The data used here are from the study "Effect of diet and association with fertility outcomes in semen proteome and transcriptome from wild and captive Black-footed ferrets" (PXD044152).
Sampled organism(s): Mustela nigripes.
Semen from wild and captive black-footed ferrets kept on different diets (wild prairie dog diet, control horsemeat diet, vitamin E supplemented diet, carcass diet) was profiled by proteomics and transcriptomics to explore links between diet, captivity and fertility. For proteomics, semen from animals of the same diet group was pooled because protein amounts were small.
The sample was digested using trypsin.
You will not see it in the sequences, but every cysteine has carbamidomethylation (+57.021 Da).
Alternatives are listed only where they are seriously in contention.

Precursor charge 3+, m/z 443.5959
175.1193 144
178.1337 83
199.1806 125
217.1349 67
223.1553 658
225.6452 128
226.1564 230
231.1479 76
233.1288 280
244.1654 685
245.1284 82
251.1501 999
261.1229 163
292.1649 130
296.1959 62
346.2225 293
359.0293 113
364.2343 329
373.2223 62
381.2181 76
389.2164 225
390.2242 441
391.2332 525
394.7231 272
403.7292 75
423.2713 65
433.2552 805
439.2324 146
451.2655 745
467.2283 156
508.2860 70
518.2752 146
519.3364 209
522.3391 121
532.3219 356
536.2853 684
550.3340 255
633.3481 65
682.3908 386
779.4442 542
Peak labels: 244.1654 = y2 +PK; 391.2332 = y3 +F; 682.3908 = y5 +YK; 779.4442 = y6 +P; 390.2242 = y6^2; 251.1501 = b2 +HL; 364.2343 = b3 +I; 451.2655 = b4 +S; 550.3340 = b5 +V; 226.1564 = y2-H2O; 373.2223 = y3-H2O; 346.2225 = b3-H2O; 433.2552 = b4-H2O; 532.3219 = b5-H2O; 223.1553 = a2; 423.2713 = a4; 522.3391 = a5; 217.1349 = int FP-CO; 233.1288 = int PY-CO; 245.1284 = int FP; 261.1229 = int PY; 292.1649 = int YK; 389.2164 = int PYK; 439.2324 = int YKF; 536.2853 = int PYKF
Peptide: HLISVPYKFPK
How sure: firm, 99%
Mods: none
Theoretical neutral mass: 1327.7652 Da
Error: +0.5 ppm
Stretches of unproven order: H1-L2, Y7-K8, P10-K11